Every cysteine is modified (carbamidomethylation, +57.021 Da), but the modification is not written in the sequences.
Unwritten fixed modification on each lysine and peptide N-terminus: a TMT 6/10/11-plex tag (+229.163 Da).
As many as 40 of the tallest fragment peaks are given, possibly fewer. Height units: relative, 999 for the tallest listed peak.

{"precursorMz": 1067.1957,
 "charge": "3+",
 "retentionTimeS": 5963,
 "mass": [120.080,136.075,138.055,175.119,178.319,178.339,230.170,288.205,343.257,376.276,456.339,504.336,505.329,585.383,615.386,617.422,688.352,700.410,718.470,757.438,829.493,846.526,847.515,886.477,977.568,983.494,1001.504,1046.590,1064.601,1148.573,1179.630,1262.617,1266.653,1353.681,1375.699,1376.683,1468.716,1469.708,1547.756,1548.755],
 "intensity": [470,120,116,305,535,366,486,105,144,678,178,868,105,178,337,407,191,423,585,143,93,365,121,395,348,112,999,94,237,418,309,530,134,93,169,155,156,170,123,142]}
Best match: LLEDGEDFNLGDALDSSN[+0.9840]SMQTIQK
Posterior probability: 99%
Elemental formula: C130[13C]8H221N31[15N]2O51S | Theoretical neutral mass: 3198.5644 Da | Precursor error: +0.3 ppm | Intensity explained: 79% | Cleavages seen: 22 of 24 | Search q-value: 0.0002 | Protein match: Keratin, type I cytoskeletal 18 (KRT18, P05783) | Location: 383-407 | Neutral mass: 3198.565 Da
Annotated peaks: 1001.504: b7 | 504.336: y2 | 376.276: y1 | 718.470: y4 | 1262.617: b9 | 230.170: intact tag | 120.080: imm(F) | 700.410: b4 | 1148.573: b8 | 617.422: y3 | 886.477: b6 | 846.526: y5 | 977.568: y6 | 1179.630: y8 | 1064.601: y7 | 585.383: b3 | 456.339: b2 | 1469.708: y11 M+1 | 1375.699: b10 | 1468.716: y11 | 343.257: b1 | 757.438: b5 | 1548.755: b12 M+1 | 1266.653: y9 | 1547.756: b12 | 983.494: b7-H2O | 1046.590: y7-H2O | 829.493: y5-NH3 | 1353.681: y10

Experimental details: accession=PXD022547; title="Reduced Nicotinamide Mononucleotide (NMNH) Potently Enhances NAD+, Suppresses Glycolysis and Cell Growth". In terms of species, the sample is from Homo sapiens. Proteins extracted in 8 M urea, reduced, alkylated, trypsin digested 14 h, TMT sixplex labelled, pooled, desalted, HPLC fractionated; nano-LC-MS/MS on Orbitrap Fusion Lumos in data-dependent acquisition. Recorded for this sample: material: cultured cells. Digest: trypsin. Run on Orbitrap Fusion Lumos, fragmented with HCD.